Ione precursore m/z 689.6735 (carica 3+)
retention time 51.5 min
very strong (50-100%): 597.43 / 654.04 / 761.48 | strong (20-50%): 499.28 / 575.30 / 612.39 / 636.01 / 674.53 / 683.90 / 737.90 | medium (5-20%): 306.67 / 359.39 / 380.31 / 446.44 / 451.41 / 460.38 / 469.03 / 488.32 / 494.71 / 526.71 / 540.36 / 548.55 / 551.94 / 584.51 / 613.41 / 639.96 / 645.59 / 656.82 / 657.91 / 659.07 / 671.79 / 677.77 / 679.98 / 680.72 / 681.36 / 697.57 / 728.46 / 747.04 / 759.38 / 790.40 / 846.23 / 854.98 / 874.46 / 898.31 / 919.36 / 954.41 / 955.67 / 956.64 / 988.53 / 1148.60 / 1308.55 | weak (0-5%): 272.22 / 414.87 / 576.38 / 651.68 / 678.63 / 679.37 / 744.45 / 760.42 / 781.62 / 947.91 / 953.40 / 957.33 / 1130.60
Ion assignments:
y2+ 272.22
b3++ 306.67
y3+ 359.39
b4++ 380.31
b5++ 460.38
y4+ 488.32
y9++ 494.71
b2+ 499.28
b6++ 540.36
y5+ 575.30
y5+ iso1 576.38
b7++ 597.43
b3+ 612.39
b3+ iso1 613.41
b8++ 654.04
y6+ 674.53
parent-H2O+++ 683.90
b9++ 697.57
y12++ 728.46
b10-H2O++ 737.90
b10++ 747.04
b4+ 759.38
b4+ iso1 760.42
y7+ 761.48
b11++ 790.40
b12++ 854.98
y8+ 874.46
b5+ 919.36
y9+ 988.53
y10+ 1148.60
y11+ 1308.55
Leading candidate: [+304.2071]-GHIFC[+57.0215]C[+57.0215]NLSVSESPR
Estimated probability: 0.99
Modified residues: a TMTpro tag on the N-terminus, carbamidomethylation on C5 and carbamidomethylation on C6
Formula: C81[13C]7H140N24[15N]2O27S2
Error: -0.6 ppm
Matched intensity: 70%
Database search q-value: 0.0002
Protein: Pleckstrin homology domain-containing family G member 2 (PLEKHG2, Q9H7P9)
Location: 358-372
Protein's organism: Homo sapiens
Neutral mass: 2065.999 Da

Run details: The material is from Homo sapiens. Experimental condition: material: cultured cells; health: pancreatic ductal adenocarcinoma (KRAS mutant); extract: total peptides (global proteome); multiplexed conditions: SCH772984 1 uM vs vehicle (DMSO), 1 h and 24 h; fraction: 8. Protein digestion was performed with trypsin. Acquired on Orbitrap Fusion Lumos with CID. Fragment masses are of low resolution, good to about 0.5 m/z.